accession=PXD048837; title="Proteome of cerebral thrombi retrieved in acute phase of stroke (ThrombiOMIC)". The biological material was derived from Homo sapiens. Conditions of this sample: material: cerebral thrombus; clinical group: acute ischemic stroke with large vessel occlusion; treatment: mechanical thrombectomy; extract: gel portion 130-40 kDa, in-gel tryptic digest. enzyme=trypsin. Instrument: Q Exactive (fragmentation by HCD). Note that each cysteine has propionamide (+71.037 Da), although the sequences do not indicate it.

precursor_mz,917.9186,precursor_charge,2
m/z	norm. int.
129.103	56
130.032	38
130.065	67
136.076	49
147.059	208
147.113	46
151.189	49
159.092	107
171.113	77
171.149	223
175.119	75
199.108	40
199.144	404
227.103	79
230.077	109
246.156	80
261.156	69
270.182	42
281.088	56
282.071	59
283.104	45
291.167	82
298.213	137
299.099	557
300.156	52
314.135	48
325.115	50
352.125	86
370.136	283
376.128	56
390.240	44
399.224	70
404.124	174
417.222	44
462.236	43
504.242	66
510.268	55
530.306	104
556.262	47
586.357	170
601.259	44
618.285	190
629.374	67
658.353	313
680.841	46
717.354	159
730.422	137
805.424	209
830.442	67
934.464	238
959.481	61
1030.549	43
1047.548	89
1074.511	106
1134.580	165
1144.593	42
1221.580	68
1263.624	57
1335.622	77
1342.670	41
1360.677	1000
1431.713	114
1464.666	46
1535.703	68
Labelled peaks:
| m/z | ion |
|---|---|
| 175.12 | y1 |
| 246.16 | y2 |
| 462.24 | y4 |
| 658.35 | y6 |
| 805.42 | y7 |
| 934.46 | y8 |
| 1047.55 | y9 |
| 1134.58 | y10 |
| 1263.62 | y11 |
| 1360.68 | y12 |
| 680.84 | y12²⁺ |
| 1431.71 | y13 |
| 230.08 | b2 |
| 404.12 | b3 |
| 1342.67 | y12-H2O |
| 376.13 | a3 |
| 314.14 | internal PES |
| 556.26 | internal PESIE |
Possible identities:
  DNCAPESIEFPVSEAR, 0.99
Chemical formula: C77H119N21O29S; Monoisotopic mass: 1833.8203 Da; Error: +1.3 ppm; Explained intensity: 38%; Bonds covered: 12 of 15; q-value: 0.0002; Protein match: Integrin beta-3 (ITGB3, P05106); Location: 73-88; Neutral mass: 1833.823 Da
Looks chimeric with: VVVAENFDEIVNNENK [z=2] - y1 147.11, b2 199.14, y2 261.16, b3 298.21, y4 504.24, y5 618.29, y6 717.35, y7 830.44, y8 959.48, y9 1074.51, y10 1221.58, y11 1335.62, y12 1464.67, y13 1535.70